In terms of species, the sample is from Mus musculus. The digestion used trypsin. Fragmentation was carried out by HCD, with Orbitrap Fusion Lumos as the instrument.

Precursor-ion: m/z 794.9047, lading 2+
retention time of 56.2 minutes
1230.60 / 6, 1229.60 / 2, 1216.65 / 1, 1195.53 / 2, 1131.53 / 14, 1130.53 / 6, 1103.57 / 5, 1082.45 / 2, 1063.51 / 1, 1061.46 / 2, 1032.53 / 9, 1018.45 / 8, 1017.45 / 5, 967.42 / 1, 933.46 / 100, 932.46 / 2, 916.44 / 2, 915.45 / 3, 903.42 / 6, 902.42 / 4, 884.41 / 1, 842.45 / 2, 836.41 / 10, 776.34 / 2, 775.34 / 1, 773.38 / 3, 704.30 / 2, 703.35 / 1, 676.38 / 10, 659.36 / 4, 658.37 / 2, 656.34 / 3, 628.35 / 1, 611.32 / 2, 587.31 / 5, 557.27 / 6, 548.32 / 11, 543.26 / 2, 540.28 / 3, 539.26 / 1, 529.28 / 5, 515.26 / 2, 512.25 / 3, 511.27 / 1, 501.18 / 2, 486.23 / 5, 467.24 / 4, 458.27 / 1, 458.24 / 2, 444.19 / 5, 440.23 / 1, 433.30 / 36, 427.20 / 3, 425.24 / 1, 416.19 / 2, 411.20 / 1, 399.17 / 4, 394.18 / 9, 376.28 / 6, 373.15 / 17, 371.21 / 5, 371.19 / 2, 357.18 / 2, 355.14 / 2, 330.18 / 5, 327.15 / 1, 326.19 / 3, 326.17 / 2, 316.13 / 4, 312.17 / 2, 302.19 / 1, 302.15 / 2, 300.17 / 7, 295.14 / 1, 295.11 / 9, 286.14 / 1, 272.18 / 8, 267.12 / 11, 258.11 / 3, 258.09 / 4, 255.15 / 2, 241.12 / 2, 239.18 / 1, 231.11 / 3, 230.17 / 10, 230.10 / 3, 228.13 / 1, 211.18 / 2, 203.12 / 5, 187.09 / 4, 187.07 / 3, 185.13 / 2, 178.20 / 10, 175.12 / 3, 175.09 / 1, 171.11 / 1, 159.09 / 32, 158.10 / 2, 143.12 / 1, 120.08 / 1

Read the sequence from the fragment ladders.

The precursor at m/z 794.9047, charge 2+, has a neutral mass of 1587.795 Da.

From a start of water plus a proton (19.018), the y ions read from the C-terminal end:
y1 376.28: +357.26 = K(+229.16)
y2 433.30: +57.02 = G
y3 548.32: +115.02 = D
y4 676.38: +128.06 = Q
y5 836.41: +160.03 = C(+57.02)
y6 933.46: +97.05 = P
y7 1032.53: +99.07 = V
y8 1103.57: +71.04 = A
y9 1216.65: +113.08 = L/I
Last y -> MH+ (whole peptide): 372.15 = maybe W + W

b-ion series, N-terminus onward, starting at 1.007 (a proton):
b(n) 187.07: +186.06 = a gap that could be W, or A + D, or E + G
b(n) 373.15: +186.08 = W
b(n) 486.23: +113.08 = L/I
b(n) 557.27: +71.04 = A
b(n) 656.34: +99.07 = V

Partial sequence: [186.06 Da]WLAVPC[+57.0215]QDGK[+229.1629]. Leu and Ile weigh the same, so both are written L.

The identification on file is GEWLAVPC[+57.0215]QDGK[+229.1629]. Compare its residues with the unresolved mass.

186.06 Da is GE, whose residues add up to 186.064.
Its calculated mass is 1587.792 Da, and the precursor gives 1587.795.

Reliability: 0.99
Fragment annotation: {"y6+": 933.46, "y2+": 433.30, "immonium W": 159.09, "b3+": 373.15, "y3+": 548.32, "y5+": 836.41, "tag ion": 230.17, "y4+": 676.38, "y7+": 1032.53, "WL-CO internal": 272.18, "WL internal": 300.17, "b5+": 557.27, "y1+": 376.28, "a5+": 529.28, "b4+": 486.23, "WLA internal": 371.21, "y8+": 1103.57, "y4-NH3+": 659.36, "PC[+57.0215] internal": 258.09, "y6++": 467.24, "EW internal": 316.13, "y6-H2O+": 915.45, "b2+": 187.07, "b6+": 656.34, "PC[+57.0215]-CO internal": 230.10, "PC[+57.0215]QD internal": 501.18, "b3-H2O+": 355.14, "a4+": 458.24, "LA internal": 185.13, "y6-NH3+": 916.44, "y4-H2O+": 658.37, "b5-H2O+": 539.26, "AV internal": 171.11, "AV-CO internal": 143.12, "y9+": 1216.65, "a6+": 628.35}